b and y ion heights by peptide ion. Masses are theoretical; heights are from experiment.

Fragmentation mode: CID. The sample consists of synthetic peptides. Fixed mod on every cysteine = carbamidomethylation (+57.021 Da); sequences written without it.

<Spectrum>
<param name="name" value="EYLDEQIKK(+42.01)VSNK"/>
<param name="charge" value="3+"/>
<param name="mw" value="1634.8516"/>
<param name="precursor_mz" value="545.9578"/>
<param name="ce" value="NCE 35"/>
<m_z>261.156 348.188 373.232 429.774 447.256 493.803 558.325 615.838 617.362 672.380</m_z>
<intensity>0.020 0.120 0.190 0.060 0.060 0.160 0.310 1.000 0.070 0.350</intensity>
<assignment>"y2" "y3" "y6++" "y7++" "y4" "y8++" "y9++" "y10++" "y5" "y11++"</assignment>
</Spectrum>

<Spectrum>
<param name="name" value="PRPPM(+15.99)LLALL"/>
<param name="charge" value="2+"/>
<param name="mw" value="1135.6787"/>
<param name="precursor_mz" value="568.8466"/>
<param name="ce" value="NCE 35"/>
<m_z>245.186 254.161 298.155 316.223 354.697 411.239 446.757 503.299 542.391 595.302 708.386 821.470 883.532 892.507 1005.591</m_z>
<intensity>0.090 0.120 0.020 0.310 0.030 0.110 0.580 1.000 0.010 0.030 0.050 0.110 0.160 0.270 0.050</intensity>
<assignment>"y2" "b2" "b5++" "y3" "b6++" "b7++" "b8++" "b9++" "y5" "b5" "b6" "b7" "y8" "b8" "b9"</assignment>
</Spectrum>

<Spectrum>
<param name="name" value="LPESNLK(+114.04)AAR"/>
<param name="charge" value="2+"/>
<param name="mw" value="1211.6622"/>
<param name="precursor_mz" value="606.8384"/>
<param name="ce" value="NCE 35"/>
<m_z>175.119 211.144 246.156 317.193 340.187 427.219 501.770 541.262 550.296 559.331 654.346 672.415 786.458 873.490 896.484 967.521 1002.533 1038.558 1099.585</m_z>
<intensity>0.010 0.020 0.020 0.080 0.030 0.010 0.030 0.130 1.000 0.110 0.020 0.060 0.060 0.150 0.040 0.020 0.100 0.030 0.010</intensity>
<assignment>"y1" "b2" "y2" "y3" "b3" "b4" "y8++" "b5" "y9++" "y4" "b6" "y5" "y6" "y7" "b7" "b8" "y8" "b9" "y9"</assignment>
</Spectrum>

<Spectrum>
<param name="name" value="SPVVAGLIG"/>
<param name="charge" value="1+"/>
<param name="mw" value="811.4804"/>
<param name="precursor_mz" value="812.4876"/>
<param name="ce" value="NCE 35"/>
<m_z>383.229 454.266 511.287 529.334 624.372 737.456</m_z>
<intensity>0.030 0.070 0.050 0.020 0.610 1.000</intensity>
<assignment>"b4" "b5" "b6" "y6" "b7" "b8"</assignment>
</Spectrum>

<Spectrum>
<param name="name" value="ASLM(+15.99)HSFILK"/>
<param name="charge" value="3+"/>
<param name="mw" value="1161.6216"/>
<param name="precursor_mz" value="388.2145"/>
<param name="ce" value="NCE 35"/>
<m_z>130.602 147.113 159.076 260.197 260.678 278.631 304.194 372.724 373.281 446.241 452.223 502.784 508.765 520.349 546.299 607.381 744.440</m_z>
<intensity>0.010 0.030 0.140 0.020 0.010 0.010 0.020 0.040 0.060 0.280 0.020 1.000 0.020 0.020 0.540 0.030 0.030</intensity>
<assignment>"y2++" "y1" "b2" "y2" "y4++" "b5++" "y5++" "y6++" "y3" "y7++" "b8++" "y8++" "b9++" "y4" "y9++" "y5" "y6"</assignment>
</Spectrum>

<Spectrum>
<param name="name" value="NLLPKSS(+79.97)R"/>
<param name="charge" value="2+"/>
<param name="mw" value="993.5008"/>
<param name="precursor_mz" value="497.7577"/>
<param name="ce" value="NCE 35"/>
<m_z>175.119 228.134 279.126 327.652 341.218 342.117 384.194 429.149 438.271 440.736 557.244 654.297 767.381 820.396</m_z>
<intensity>0.030 0.200 0.010 0.020 0.610 0.110 0.160 0.020 0.020 0.470 0.110 1.000 0.170 0.010</intensity>
<assignment>"y1" "b2" "y4++" "y5++" "b3" "y2" "y6++" "y3" "b4" "y7++" "y4" "y5" "y6" "b7"</assignment>
</Spectrum>

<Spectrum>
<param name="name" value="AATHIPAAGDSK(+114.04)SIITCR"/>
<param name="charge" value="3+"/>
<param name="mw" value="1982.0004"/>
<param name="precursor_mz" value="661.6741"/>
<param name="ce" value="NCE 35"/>
<m_z>244.129 296.166 331.686 335.150 367.203 375.202 381.188 436.197 453.227 494.272 496.743 539.787 549.281 591.325 597.301 617.812 625.812 696.849 717.870 733.399 745.375 749.397 774.412 790.421 801.917 824.936 870.446 904.952 905.448 920.970 956.489 991.535 992.480 1078.567 1193.594</m_z>
<intensity>0.020 0.010 0.010 0.070 0.010 0.040 0.100 0.400 0.030 0.490 0.140 0.300 0.500 0.060 0.100 0.270 0.120 0.050 0.150 0.140 1.000 0.590 0.240 0.060 0.120 0.080 0.120 0.030 0.230 0.020 0.010 0.070 0.110 0.040 0.020</intensity>
<assignment>"b3" "b6++" "y5++" "y2" "b8++" "y6++" "b4" "y3" "b10++" "b5" "b11++" "y8++" "y4" "b6" "y9++" "b12++" "y10++" "y12++" "b14++" "b8" "y13++" "y6" "b15++" "b9" "y14++" "b16++" "y15++" "b17++" "b10" "y16++" "y17++" "y7" "b11" "y8" "y9"</assignment>
</Spectrum>

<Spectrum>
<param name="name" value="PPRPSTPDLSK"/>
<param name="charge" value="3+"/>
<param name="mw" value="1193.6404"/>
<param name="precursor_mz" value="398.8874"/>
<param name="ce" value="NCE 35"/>
<m_z>147.113 234.145 268.153 280.158 318.677 347.229 351.214 374.198 424.717 462.256 481.259 500.775 524.775 549.301 559.309 636.346</m_z>
<intensity>0.030 0.020 0.010 0.070 0.070 0.210 0.010 0.100 0.490 0.030 0.070 0.020 0.100 1.000 0.100 0.030</intensity>
<assignment>"y1" "y2" "b5++" "y5++" "b6++" "y3" "b3" "y7++" "b8++" "y4" "b9++" "y9++" "b10++" "y10++" "y5" "b6"</assignment>
</Spectrum>

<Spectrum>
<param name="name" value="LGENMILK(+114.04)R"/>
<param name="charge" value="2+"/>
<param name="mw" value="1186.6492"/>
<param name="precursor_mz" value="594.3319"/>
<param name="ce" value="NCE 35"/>
<m_z>171.113 175.119 300.155 414.198 417.257 444.758 509.279 530.341 537.790 545.239 643.425 658.323 771.407 774.465 888.508 1013.545 1017.551 1074.572</m_z>
<intensity>0.020 0.100 0.060 0.100 0.540 0.050 0.160 1.000 0.530 0.360 0.690 0.240 0.080 0.260 0.250 0.180 0.040 0.040</intensity>
<assignment>"b2" "y1" "b3" "b4" "y2" "y6++" "y7++" "y3" "y8++" "b5" "y4" "b6" "b7" "y5" "y6" "b8" "y7" "y8"</assignment>
</Spectrum>

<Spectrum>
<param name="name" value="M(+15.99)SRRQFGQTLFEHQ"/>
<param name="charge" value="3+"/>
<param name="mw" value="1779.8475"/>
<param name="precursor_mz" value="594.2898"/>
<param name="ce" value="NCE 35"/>
<m_z>284.135 504.246 554.769 560.246 611.311 673.330 684.846 749.367 774.378 817.413 817.896 879.425</m_z>
<intensity>0.050 0.010 0.020 0.030 0.030 0.010 0.090 1.000 0.010 0.010 0.850 0.010</intensity>
<assignment>"y2" "b8++" "b9++" "y4" "b10++" "y5" "b11++" "b12++" "y6" "y13++" "b13++" "b7"</assignment>
</Spectrum>

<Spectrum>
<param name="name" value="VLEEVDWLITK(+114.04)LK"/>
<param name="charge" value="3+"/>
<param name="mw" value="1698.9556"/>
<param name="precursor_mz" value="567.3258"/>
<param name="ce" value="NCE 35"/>
<m_z>213.160 260.197 302.195 342.202 358.737 415.279 471.245 502.335 508.319 603.382 615.366 679.888 685.340 716.466 720.890 744.409 800.951 829.551 871.420 984.504 1097.588</m_z>
<intensity>0.080 0.030 0.020 0.020 0.060 0.020 0.020 0.080 0.030 0.240 0.020 0.060 0.030 0.180 0.020 1.000 0.100 0.030 0.070 0.100 0.020</intensity>
<assignment>"b2" "y2" "y4++" "b3" "y5++" "y6++" "b4" "y3" "y7++" "y4" "y9++" "y10++" "b6" "y5" "b11++" "y11++" "y12++" "y6" "b7" "b8" "b9"</assignment>
</Spectrum>